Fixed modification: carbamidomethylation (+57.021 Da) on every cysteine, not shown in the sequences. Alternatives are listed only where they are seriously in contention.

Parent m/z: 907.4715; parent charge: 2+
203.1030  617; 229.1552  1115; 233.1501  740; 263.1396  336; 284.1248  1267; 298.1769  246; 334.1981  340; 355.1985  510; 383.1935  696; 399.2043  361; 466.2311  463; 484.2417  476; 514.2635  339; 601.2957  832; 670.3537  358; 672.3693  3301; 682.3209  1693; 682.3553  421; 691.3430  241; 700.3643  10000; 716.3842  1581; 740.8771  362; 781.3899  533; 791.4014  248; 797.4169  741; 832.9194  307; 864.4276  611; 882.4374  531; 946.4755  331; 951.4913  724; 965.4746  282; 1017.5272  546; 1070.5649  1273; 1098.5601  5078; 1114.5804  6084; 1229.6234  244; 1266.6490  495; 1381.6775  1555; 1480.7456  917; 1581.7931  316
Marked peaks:
233.1501 → y2
334.1981 → y3
716.3842 → y7
1017.5272 → y10
1114.5804 → y11
514.2635 → b4
601.2957 → b5
700.3643 → b6
797.4169 → b7
951.4913 → b9
1098.5601 → b10
1266.6490 → b12
1381.6775 → b13
691.3430 → b13^2
1480.7456 → b14
740.8771 → b14^2
1581.7931 → b15
791.4014 → b15^2
682.3553 → b6-H2O
832.9194 → b16-H2O^2
672.3693 → a6
1070.5649 → a10
203.1030 → int(TT)
284.1248 → int(PAN[Deamidated])
383.1935 → int(PAN[Deamidated]V)
399.2043 → int(PPGF)
484.2417 → int(PAN[Deamidated]VT)
Suggested sequence: RDLESVPPGFPAN[Deamidated]VTTL [secure]
Modified residues: deamidation on N13 | Elemental formula: C81H128N20O27 | Precursor error: +1.5 ppm | Explained intensity: 85% | Bond coverage: 10 of 16 | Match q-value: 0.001 | Taxon: Homo sapiens | Residues whose order the peaks leave open: R1-E4, P8-G9, P11-A12, T16-L17

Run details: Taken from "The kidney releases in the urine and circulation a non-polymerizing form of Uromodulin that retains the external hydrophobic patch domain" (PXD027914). Derived from Homo sapiens. Conditions of this sample: method: Orbitrap Fusion Lumos, chymotrypsin digest, EThcD. Proteolysis was carried out with chymotrypsin. Fragmentation was carried out by HCD.